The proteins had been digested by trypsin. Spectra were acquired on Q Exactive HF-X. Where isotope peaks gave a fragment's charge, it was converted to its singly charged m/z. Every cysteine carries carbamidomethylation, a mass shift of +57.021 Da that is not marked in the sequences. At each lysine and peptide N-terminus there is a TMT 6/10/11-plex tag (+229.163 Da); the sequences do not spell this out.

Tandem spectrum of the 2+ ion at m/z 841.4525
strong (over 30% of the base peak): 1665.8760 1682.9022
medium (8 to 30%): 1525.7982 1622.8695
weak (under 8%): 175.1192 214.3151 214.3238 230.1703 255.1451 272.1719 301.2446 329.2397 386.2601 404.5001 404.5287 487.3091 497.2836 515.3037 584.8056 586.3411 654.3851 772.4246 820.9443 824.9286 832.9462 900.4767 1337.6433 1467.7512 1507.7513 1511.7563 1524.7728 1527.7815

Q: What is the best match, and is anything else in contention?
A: VGEAWQERPGAPR (confident)

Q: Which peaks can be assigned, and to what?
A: 175.1192 (y1 +R), 272.1719 (y2 +P), 497.2836 (y5 +PGA), 329.2397 (b1 +V), 386.2601 (b2 +G), 515.3037 (b3 +E), 586.3411 (b4 +A), 772.4246 (b5 +W), 900.4767 (b6 +Q), 255.1451 (y2-NH3), 584.8056 (b8-NH3++), 301.2446 (a1), 487.3091 (a3), 832.9462 (precursor-NH3++), 230.1703 (intact tag)

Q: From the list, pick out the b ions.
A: b1, b2, b3, b4, b5 and b6.

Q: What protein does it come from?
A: Zinc finger protein 185 (ZNF185, O15231), residues 417 to 429.

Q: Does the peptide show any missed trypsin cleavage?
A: No missed cleavages.

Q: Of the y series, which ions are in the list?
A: y1, y2 and y5.